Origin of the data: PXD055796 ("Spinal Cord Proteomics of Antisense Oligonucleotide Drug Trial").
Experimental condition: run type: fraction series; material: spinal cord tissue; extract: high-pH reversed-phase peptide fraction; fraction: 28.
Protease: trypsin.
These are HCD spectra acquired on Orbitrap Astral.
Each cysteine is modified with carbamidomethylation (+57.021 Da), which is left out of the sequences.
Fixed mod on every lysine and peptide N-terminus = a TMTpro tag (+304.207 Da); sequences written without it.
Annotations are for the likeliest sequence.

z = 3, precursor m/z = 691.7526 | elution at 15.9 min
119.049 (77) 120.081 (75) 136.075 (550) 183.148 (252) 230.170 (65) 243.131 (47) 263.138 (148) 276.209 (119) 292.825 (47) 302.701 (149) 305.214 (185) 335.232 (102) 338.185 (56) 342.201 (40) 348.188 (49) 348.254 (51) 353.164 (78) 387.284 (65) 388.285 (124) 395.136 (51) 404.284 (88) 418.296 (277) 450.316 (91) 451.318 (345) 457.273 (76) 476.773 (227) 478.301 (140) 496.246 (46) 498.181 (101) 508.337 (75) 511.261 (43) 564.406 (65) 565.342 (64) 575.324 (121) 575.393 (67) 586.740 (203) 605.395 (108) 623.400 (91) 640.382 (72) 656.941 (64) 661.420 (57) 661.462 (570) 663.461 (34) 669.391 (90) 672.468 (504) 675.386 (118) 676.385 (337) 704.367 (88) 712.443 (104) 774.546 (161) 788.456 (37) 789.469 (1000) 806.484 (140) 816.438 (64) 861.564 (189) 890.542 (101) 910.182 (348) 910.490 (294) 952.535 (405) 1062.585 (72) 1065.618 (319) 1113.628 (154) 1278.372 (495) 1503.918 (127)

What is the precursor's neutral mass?
Neutral mass: 2072.236 Da; formula: (m/z − 1.00728) × 3.

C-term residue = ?
That is lysine (K).

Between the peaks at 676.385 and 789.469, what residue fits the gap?
Observed difference: 113.084. Matching residue: leucine or isoleucine (L/I). Residue mass: 113.084.

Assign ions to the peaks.
y1 +K at 451.32 | y2 +I at 564.41 | y3 +P at 661.46 | y4 +L at 774.55 | y5 +S at 861.56 | b1 +L at 418.30 | b3 +EE at 676.39 | b4 +I at 789.47 | b5 +Y at 952.54 | b6 +L at 1065.62 | immonium F at 120.08 | immonium Y at 136.08 | cleaved tag at 305.21

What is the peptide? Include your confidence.
LEEIYLFSLPIK 99%

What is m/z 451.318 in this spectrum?
It is y1 at m/z 451.318: the last residue (K), charge 1+.